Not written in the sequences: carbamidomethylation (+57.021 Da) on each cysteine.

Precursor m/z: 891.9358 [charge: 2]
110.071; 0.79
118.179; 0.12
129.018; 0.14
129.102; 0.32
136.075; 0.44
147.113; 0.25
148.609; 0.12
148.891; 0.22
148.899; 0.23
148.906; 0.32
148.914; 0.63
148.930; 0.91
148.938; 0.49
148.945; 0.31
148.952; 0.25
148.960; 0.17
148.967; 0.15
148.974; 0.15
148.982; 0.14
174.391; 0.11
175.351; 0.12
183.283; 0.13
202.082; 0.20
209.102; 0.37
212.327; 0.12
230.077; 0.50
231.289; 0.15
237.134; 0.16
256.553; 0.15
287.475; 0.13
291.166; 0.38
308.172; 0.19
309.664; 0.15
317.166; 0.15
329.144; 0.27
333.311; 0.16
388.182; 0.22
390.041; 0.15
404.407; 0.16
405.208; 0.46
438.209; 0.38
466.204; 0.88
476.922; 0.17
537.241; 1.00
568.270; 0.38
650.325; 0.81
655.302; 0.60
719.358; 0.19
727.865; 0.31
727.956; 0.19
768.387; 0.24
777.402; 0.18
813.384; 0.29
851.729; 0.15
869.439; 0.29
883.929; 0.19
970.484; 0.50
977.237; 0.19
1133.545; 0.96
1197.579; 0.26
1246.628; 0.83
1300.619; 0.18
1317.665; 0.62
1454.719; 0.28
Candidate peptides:
#1 NDVHALYTTLSYNSGK (confidence 99%)
Elemental formula: C78H119N21O27
Monoisotopic mass: 1781.8584 Da
Precursor mass error: -0.8 ppm
Explained intensity: 66%
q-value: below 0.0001
Peak assignments:
mz,ion
147.113,y1
291.166,y3
405.208,y4
568.270,y5
655.302,y6
768.387,y7
869.439,y8
970.484,y9
1133.545,y10
1246.628,y11
1317.665,y12
1454.719,y13
727.865,y13++
777.402,y14++
230.077,b2
329.144,b3
466.204,b4
537.241,b5
650.325,b6
813.384,b7
129.102,y1-H2O
388.182,y4-NH3
719.358,y13-NH3++
1197.579,b11-H2O
202.082,a2
438.209,a4
209.102,int(HA)
237.134,int(VH)
308.172,int(VHA)
110.071,immonium H
136.075,immonium Y

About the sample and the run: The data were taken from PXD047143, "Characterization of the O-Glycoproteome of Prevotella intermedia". Species: Prevotella intermedia ATCC 25611 = DSM 20706. Sample details: strain: ATCC 25611. Digestion protease: trypsin. Source instrument: Orbitrap Fusion Lumos.